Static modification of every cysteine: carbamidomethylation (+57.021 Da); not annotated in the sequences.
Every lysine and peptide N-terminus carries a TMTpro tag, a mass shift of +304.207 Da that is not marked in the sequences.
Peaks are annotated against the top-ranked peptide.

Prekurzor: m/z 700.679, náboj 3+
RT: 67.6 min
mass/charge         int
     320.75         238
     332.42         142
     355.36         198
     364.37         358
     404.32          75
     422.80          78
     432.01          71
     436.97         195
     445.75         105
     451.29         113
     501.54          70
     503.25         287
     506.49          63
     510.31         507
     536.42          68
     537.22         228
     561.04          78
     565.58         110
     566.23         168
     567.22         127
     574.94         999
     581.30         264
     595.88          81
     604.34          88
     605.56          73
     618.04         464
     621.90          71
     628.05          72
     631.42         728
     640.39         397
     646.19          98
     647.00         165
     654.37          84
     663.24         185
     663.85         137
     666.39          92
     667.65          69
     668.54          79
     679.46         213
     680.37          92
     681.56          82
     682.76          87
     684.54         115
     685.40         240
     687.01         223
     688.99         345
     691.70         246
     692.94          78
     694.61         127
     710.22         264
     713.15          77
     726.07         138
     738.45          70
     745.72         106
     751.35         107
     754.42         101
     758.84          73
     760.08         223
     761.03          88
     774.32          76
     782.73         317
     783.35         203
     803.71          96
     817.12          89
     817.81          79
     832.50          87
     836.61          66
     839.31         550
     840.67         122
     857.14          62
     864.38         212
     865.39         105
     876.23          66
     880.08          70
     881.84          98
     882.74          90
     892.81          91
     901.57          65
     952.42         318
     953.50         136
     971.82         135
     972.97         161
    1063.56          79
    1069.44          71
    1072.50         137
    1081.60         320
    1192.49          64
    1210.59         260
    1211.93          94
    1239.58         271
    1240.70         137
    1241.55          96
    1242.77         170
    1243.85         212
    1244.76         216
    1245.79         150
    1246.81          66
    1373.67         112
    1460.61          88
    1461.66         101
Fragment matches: 574.94 [b7++], 631.42 [b8++], 839.31 [y6], 510.31 [b6++], 640.39 [b3], 364.37 [b4++], 1081.60 [y8], 952.42 [y7], 503.25 [b2], 581.30 [y4], 710.22 [y5], 1210.59 [y9], 320.75 [b3++], 687.01 [b9-H2O++ or y10++], 953.50 [y7 13C], 1373.67 [y10], 445.75 [b5++], 1460.61 [y11], 404.32 [b1], 1192.49 [y9-H2O]
Proposed peptide: VVHSYEELEENYT[+27.9949]R
Confidence in the match: 85%
Lower-ranked matches: none close
PTMs: formylation on T13
Formula: C86[13C]7H139N21[15N]2O32
Monoisotopic mass: 2099.0132 Da
Explained intensity: 38%
Bonds covered: 10 of 13
Stretches of unproven order: N11-R14

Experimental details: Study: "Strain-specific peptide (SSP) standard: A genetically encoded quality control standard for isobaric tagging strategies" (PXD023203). The analysed material came from Mus musculus. Conditions of this sample: material: liver; mixed channels: liver from 8 mouse strains (129S1/SvImJ, A/J, C57BL/6J, CAST/EiJ, NOD/ShiLtJ, NZO/HlLtJ, PWK/PhJ, WSB/EiJ). Peptides were generated by digestion with trypsin. The mass spectrometer used was Orbitrap Eclipse, with CID as the fragmentation method. Fragment m/z values are accurate only to about 0.5.